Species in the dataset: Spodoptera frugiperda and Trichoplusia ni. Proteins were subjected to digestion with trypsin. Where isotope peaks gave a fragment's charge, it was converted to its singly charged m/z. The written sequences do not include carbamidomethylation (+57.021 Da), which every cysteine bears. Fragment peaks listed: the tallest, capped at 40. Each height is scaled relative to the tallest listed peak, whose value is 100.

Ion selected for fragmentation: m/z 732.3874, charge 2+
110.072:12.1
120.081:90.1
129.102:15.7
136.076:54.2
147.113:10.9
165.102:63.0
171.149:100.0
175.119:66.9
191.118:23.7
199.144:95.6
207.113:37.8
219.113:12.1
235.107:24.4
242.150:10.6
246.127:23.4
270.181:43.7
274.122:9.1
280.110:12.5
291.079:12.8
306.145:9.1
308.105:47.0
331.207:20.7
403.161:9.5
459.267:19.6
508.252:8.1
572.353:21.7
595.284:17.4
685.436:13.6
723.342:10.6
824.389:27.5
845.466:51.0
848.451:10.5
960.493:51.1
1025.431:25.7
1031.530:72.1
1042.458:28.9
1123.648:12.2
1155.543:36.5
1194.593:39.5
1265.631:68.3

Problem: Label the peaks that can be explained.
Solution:
* 175.119 = y1
* 331.207 = y3
* 459.267 = y4
* 572.353 = y5
* 685.436 = y6
* 845.466 = y7
* 960.493 = y8
* 1031.530 = y9
* 1194.593 = y10
* 1265.631 = y11
* 199.144 = b2
* 270.181 = b3
* 171.149 = a2
* 207.113 = int AY-CO
* 235.107 = int AY
* 242.150 = int LQ
* 246.127 = int CL-CO
* 274.122 = int CL
* 306.145 = int AYA
* 136.076 = imm(Y)

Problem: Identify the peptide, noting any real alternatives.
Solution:
#1 VVAYADCLLQGVR [99%]

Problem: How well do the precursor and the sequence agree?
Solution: The error is 0.0 ppm, given a calculated m/z of 732.3874.